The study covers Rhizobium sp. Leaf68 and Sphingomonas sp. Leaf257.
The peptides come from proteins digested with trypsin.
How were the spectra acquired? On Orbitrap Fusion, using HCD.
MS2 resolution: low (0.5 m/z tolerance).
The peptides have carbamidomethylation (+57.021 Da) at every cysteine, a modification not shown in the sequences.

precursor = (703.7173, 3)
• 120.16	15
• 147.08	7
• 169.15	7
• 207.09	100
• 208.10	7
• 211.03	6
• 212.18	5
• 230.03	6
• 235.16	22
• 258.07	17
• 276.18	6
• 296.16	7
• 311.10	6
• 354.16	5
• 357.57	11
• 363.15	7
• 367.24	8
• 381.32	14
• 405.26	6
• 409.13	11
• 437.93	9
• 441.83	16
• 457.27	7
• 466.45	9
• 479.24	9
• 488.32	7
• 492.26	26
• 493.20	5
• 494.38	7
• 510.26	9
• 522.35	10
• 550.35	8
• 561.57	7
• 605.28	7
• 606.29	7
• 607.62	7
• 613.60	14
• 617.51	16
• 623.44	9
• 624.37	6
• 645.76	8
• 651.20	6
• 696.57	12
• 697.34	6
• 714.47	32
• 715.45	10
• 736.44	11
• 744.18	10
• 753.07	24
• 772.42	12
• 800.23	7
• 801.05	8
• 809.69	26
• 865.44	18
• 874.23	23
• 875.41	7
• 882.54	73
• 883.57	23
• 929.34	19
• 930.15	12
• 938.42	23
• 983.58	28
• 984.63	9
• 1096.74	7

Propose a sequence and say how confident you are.
1. SFQEILTGHLTPAPNVASVK | 0.99

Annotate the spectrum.
m/z 147.08: y1
m/z 714.47: y7
m/z 882.54: y9
m/z 441.83: y9(2+)
m/z 983.58: y10
m/z 1096.74: y11
m/z 645.76: y13(2+)
m/z 696.57: y14(2+)
m/z 753.07: y15(2+)
m/z 809.69: y16(2+)
m/z 874.23: y17(2+)
m/z 938.42: y18(2+)
m/z 235.16: b2
m/z 363.15: b3
m/z 492.26: b4
m/z 605.28: b5
m/z 744.18: y15-H2O(2+)
m/z 207.09: a2
m/z 617.51: y12(2+) or y6
m/z 120.16: imm F
m/z 493.20: b4+i
m/z 715.45: y7+i
m/z 883.57: y9+i
m/z 984.63: y10+i

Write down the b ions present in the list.
b2, b3, b4 and b5.

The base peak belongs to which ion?
Identity of m/z 207.09: a2 - the first 2 residues (SF), charge 1+, minus CO.

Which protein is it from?
ArsR family transcriptional regulator (HKX05_03155, A0A147J149, Sphingomonas sanguinis), residues 117 to 136.